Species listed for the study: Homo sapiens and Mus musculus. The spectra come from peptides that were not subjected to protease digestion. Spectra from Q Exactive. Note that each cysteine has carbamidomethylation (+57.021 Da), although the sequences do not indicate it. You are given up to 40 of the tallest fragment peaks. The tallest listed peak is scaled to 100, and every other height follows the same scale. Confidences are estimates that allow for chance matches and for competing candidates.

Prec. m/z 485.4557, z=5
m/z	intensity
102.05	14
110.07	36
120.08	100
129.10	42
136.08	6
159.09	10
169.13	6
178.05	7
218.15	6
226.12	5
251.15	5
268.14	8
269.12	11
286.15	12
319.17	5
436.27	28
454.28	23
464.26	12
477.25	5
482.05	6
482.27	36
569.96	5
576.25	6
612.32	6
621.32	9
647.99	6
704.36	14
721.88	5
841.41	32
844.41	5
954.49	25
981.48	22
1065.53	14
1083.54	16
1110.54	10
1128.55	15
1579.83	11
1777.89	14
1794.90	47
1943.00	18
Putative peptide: ERPVFTNHFLVELHKGGEDKA (99%)
Elemental formula: C109H167N31O32
Theoretical neutral mass: 2422.2393 Da
Error: +1.1 ppm
Explained intensity: 84%
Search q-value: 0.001
From protein: Neuroendocrine convertase 2 (PCSK2, P16519)
Protein positions: 26-46
Species: Homo sapiens
Precursor neutral mass: 2422.242 Da
Stretches of unproven order: E1-R2, P3-V4, T6-N7, G16-D19, K20-A21
Fragment annotation: 120.08 -> imm. F | 1794.90 -> y16 | 482.27 -> b4 | 110.07 -> imm. H | 841.41 -> y8 | 436.27 -> internal-LHKG | 954.49 -> y9 | 454.28 -> a4 | 981.48 -> b8 | 1083.54 -> y10 | 1128.55 -> b9 | 704.36 -> y7 | 1777.89 -> y16-NH3 | 102.05 -> a1 | 1065.53 -> y10-H2O | 464.26 -> b4-H2O | 286.15 -> b2 | 1579.83 -> y14 | 269.12 -> b2-NH3 | 1110.54 -> b9-H2O | 621.32 -> b10++ | 268.14 -> b2-H2O | 218.15 -> y2 | 647.99 -> y17+++ | 576.25 -> y6 | 482.05 -> p-NH3^5 | 612.32 -> b5-NH3 | 721.88 -> y13++ | 251.15 -> internal-LH | 844.41 -> b7